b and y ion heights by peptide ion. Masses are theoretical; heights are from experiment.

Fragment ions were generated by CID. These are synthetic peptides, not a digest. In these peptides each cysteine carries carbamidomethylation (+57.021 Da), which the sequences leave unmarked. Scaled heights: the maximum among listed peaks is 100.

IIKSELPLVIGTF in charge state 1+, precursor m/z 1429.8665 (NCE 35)
437.239: 1.13 y4
442.302: 0.20 b4
536.308: 5.15 y5
571.345: 3.20 b5
649.392: 1.59 y6
684.429: 13.29 b6
746.445: 27.76 y7
781.482: 3.02 b7
859.529: 7.53 y8
894.566: 9.72 b8
988.571: 0.80 y9
993.634: 72.85 b9
1075.603: 1.86 y10
1106.718: 100.00 b10
1163.740: 20.03 b11
1203.698: 13.76 y11
1264.787: 39.36 b12
1316.782: 0.99 y12

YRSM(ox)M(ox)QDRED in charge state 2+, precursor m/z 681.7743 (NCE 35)
263.087: 1.10 y2
320.172: 12.52 b2
407.204: 4.85 b3
419.188: 100.00 y3
472.684: 2.77 b7^2
478.676: 0.88 y7^2
534.215: 4.24 y4
550.734: 11.63 b8^2
554.239: 10.64 b4
600.243: 10.06 y9^2
615.255: 61.33 b9^2
662.274: 7.21 y5
809.309: 3.33 y6
829.333: 1.92 b6
944.360: 61.13 b7
1043.377: 9.61 y8
1100.461: 1.48 b8

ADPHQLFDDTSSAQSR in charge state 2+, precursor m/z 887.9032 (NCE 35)
262.151: 0.20 y2
284.124: 0.03 b3
390.210: 0.43 y3
421.183: 0.49 b4
426.196: 0.03 y8^2
461.247: 0.44 y4
520.228: 0.01 b9^2
548.279: 0.92 y5
549.242: 0.81 b5
557.244: 0.08 y10^2
613.786: 0.01 y11^2
614.267: 0.04 b11^2
635.311: 0.96 y6
662.326: 1.29 b6
677.815: 0.35 y12^2
693.302: 0.02 b13^2
736.358: 3.38 y7
746.345: 1.20 y13^2
757.331: 0.09 b14^2
794.871: 100.00 y14^2
800.847: 0.09 b15^2
809.394: 0.86 b7
851.385: 3.68 y8
852.385: 0.93 y15^2
924.421: 0.83 b8
966.412: 2.38 y9
1039.448: 1.02 b9
1113.481: 5.28 y10
1140.496: 0.34 b10
1226.565: 4.47 y11
1227.528: 1.70 b11
1314.560: 0.11 b12
1354.623: 3.74 y12
1385.597: 0.17 b13
1491.682: 0.17 y13
1513.655: 0.30 b14
1588.735: 0.01 y14
1600.687: 0.23 b15

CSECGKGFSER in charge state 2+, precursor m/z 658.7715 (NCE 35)
248.070: 5.35 b2
304.162: 2.19 y2
377.113: 12.76 b3
390.144: 3.77 b7^2
391.194: 19.60 y3
470.719: 13.45 y8^2
507.194: 1.84 b9^2
535.240: 12.43 y9^2
537.143: 16.10 b4
538.262: 25.07 y4
571.716: 7.45 b10^2
594.165: 44.41 b5
595.283: 100.00 y5
722.260: 7.40 b6
723.378: 12.98 y6
779.281: 2.76 b7
780.400: 32.28 y7
926.349: 7.33 b8
940.431: 33.69 y8
1013.382: 5.04 b9
1069.473: 5.67 y9
1142.424: 19.51 b10
1156.505: 0.46 y10

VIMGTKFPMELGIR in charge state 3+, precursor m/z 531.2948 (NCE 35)
173.116: 0.12 y3^2
175.119: 0.38 y1
213.160: 7.77 b2
288.203: 0.39 y2
294.179: 0.13 y5^2
315.686: 0.05 b6^2
344.200: 1.43 b3
345.224: 2.35 y3
389.220: 0.39 b7^2
401.222: 0.43 b4
408.226: 2.30 y7^2
437.746: 1.33 b8^2
458.309: 1.30 y4
481.760: 1.11 y8^2
502.269: 0.65 b5
503.267: 2.38 b9^2
545.807: 1.41 y9^2
567.788: 1.40 b10^2
587.351: 1.62 y5
596.331: 1.71 y10^2
624.842: 11.62 y11^2
630.364: 0.41 b6
652.841: 0.64 b12^2
690.362: 100.00 y12^2
709.383: 0.24 b13^2
718.392: 0.64 y6
746.904: 1.13 y13^2
777.433: 1.04 b7
815.444: 0.53 y7
874.486: 0.19 b8
962.513: 0.37 y8
1005.526: 0.20 b9
1090.608: 0.01 y9
1134.569: 0.14 b10

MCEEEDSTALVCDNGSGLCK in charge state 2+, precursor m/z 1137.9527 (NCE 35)
420.228: 0.91 y3
421.121: 1.31 b3
477.249: 2.63 y4
550.164: 2.33 b4
555.239: 0.35 y10^2
564.281: 1.54 y5
621.302: 4.63 y6
679.206: 2.11 b5
735.345: 8.43 y7
741.340: 0.09 y14^2
794.233: 7.07 b6
798.853: 0.34 y15^2
850.372: 13.17 y8
863.375: 1.98 y16^2
881.265: 2.84 b7
982.313: 5.30 b8
992.417: 6.83 y18^2
1010.403: 100.00 y9
1053.350: 13.02 b9
1072.432: 2.16 y19^2
1109.471: 52.44 y10
1166.434: 14.64 b10
1222.555: 37.50 y11
1265.502: 29.10 b11
1293.593: 21.19 y12
1394.640: 9.40 y13
1425.533: 4.41 b12
1481.672: 10.76 y14
1540.560: 2.84 b13
1596.699: 7.35 y15
1654.603: 2.64 b14
1711.624: 1.27 b15
1725.742: 3.38 y16
1798.656: 1.95 b16
1854.784: 1.66 y17
1855.678: 1.01 b17
1968.762: 2.86 b18
1983.827: 0.79 y18

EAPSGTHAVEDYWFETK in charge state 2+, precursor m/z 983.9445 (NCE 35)
376.172: 0.05 b8^2
377.203: 2.03 y3
425.706: 0.06 b9^2
442.193: 0.19 b5
490.228: 0.15 b10^2
524.271: 6.13 y4
543.241: 0.62 b6
559.245: 0.25 y8^2
608.780: 0.43 y9^2
629.273: 0.41 b12^2
644.298: 1.25 y10^2
680.300: 3.20 b7
710.351: 8.11 y5
722.312: 0.23 b13^2
751.337: 5.66 b8
763.352: 2.01 y12^2
795.847: 1.13 b14^2
835.378: 1.81 y14^2
850.405: 6.59 b9
860.368: 0.87 b15^2
873.414: 22.01 y6
883.905: 100.00 y15^2
910.892: 3.77 b16^2
919.423: 19.13 y16^2
979.448: 0.05 b10
988.441: 2.69 y7
1094.475: 10.87 b11
1117.484: 14.48 y8
1216.552: 15.43 y9
1257.538: 3.99 b12
1287.589: 14.77 y10
1424.648: 9.48 y11
1443.618: 5.31 b13
1525.696: 1.15 y12
1582.717: 1.45 y13
1590.686: 3.00 b14
1669.749: 0.92 y14
1719.729: 5.13 b15
1766.802: 0.52 y15
1820.776: 0.84 b16
1837.839: 0.09 y16

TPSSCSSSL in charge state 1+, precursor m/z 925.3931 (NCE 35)
286.140: 5.40 b3
306.166: 5.43 y3
373.172: 17.52 b4
393.198: 11.15 y4
533.202: 98.88 b5
553.229: 70.31 y5
620.234: 88.82 b6
640.261: 73.34 y6
707.266: 65.72 b7
727.293: 55.32 y7
794.299: 95.51 b8
824.345: 100.00 y8

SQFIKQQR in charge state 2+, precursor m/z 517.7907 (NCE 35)
175.119: 10.88 y1
216.098: 54.74 b2
280.169: 4.65 y4^2
303.178: 17.87 y2
336.711: 1.47 y5^2
363.166: 66.80 b3
410.245: 94.87 y6^2
430.735: 5.73 b7^2
431.236: 65.58 y3
474.275: 20.31 y7^2
476.250: 22.40 b4
559.331: 96.53 y4
604.345: 4.29 b5
672.415: 70.80 y5
732.404: 10.42 b6
819.484: 100.00 y6
860.462: 8.01 b7
947.542: 0.20 y7

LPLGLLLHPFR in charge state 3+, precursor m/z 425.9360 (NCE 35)
175.119: 1.44 y1
210.124: 3.50 y3^2
211.144: 15.92 b2
278.653: 5.05 y4^2
322.187: 1.00 y2
324.228: 5.02 b3
335.195: 2.57 y5^2
381.250: 2.81 b4
391.737: 4.68 y6^2
419.240: 26.47 y3
448.279: 4.63 y7^2
476.790: 43.70 y8^2
477.810: 24.91 b9^2
494.334: 2.80 b5
533.332: 100.00 y9^2
551.345: 0.33 b10^2
556.299: 10.55 y4
581.858: 71.69 y10^2
607.418: 6.14 b6
669.383: 4.09 y5
720.502: 5.49 b7
782.467: 1.94 y6
857.561: 0.99 b8
895.551: 0.13 y7
952.573: 0.82 y8
954.614: 0.08 b9
1065.657: 0.03 y9